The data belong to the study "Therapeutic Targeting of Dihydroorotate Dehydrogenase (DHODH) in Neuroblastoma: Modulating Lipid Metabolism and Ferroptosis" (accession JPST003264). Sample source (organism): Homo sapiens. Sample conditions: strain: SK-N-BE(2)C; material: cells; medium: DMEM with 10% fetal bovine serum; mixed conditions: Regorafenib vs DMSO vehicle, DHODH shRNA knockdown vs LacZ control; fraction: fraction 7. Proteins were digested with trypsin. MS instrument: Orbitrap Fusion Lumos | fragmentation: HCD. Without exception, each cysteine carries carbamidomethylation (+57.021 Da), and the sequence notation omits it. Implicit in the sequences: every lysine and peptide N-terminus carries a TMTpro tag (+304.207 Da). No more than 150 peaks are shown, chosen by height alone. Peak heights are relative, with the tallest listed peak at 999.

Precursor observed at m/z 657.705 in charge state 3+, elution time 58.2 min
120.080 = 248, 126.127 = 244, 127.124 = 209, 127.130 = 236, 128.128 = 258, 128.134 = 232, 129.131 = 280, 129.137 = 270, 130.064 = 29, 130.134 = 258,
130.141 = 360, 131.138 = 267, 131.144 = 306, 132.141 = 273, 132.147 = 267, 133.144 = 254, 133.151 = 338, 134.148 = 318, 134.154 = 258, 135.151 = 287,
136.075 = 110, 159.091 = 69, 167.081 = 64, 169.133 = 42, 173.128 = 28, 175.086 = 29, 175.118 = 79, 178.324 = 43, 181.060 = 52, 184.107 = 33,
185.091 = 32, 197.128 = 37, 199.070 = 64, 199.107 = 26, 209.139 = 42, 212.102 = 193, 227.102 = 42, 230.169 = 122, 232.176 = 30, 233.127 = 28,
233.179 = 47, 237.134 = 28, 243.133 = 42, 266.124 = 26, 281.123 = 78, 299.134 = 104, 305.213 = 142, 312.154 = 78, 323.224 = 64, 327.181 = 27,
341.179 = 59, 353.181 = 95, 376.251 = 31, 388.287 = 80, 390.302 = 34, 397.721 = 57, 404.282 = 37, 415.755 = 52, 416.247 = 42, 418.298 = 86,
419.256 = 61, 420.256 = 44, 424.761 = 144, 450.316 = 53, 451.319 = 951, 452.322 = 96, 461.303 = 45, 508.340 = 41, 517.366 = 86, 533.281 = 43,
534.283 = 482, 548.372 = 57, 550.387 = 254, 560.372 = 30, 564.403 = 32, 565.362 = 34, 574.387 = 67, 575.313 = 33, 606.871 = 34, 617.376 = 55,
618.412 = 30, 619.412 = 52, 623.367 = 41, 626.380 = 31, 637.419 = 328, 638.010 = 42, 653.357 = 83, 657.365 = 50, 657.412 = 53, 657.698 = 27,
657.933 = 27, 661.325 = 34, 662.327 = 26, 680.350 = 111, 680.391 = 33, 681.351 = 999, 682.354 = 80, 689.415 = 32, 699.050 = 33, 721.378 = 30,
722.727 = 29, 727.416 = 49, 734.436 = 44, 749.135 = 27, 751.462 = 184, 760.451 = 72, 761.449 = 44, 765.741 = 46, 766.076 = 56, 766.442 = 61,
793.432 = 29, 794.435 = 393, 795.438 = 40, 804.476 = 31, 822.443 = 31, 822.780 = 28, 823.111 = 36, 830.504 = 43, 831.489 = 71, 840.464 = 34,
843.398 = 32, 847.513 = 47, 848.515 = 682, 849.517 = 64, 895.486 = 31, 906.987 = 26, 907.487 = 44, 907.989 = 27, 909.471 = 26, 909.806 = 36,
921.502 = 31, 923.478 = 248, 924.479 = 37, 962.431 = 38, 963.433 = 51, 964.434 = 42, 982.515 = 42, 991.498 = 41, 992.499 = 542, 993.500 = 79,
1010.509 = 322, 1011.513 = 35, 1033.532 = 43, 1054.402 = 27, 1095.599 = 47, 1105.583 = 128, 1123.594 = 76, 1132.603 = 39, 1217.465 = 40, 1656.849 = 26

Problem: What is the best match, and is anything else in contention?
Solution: NDFIESLPNSVK, 99%

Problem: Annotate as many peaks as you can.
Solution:
b3 681.35
y1 451.32
y5 848.52
b6-H2O 992.50
b2 534.28
b4 794.44
reporter 130.14
reporter 133.15
y3 637.42
b6 1010.51
reporter 134.15
reporter 131.14
reporter 135.15
reporter 129.13
reporter 132.14
reporter 129.14
reporter 132.15
reporter 131.14
reporter 134.15
reporter 128.13
reporter 130.13
reporter 133.14
y2 550.39
F immonium 120.08
b5 923.48
reporter 126.13
reporter 127.13
reporter 128.13
reporter 127.12
internal PN 212.10
y4 751.46
y5^2+ 424.76
intact tag 305.21
b7-H2O 1105.58
internal PNS 299.13
y1 13C 452.32
a3 653.36
b3 13C 682.35
b6-H2O 13C 993.50
internal PNS-H2O 281.12
b7 1123.59
y5-NH3 831.49
y5 13C 849.52
a4 766.44
b1 419.26
y5-H2O^2+ 415.76
y3-H2O 619.41
a7 1095.60
y4-NH3 734.44
y5-H2O 830.50
internal IE 243.13
y5-NH3^2+ 416.25
a6 982.52
b4 13C 795.44
b5 13C 924.48
b6 13C 1011.51
internal PN-CO 184.11
a5 895.49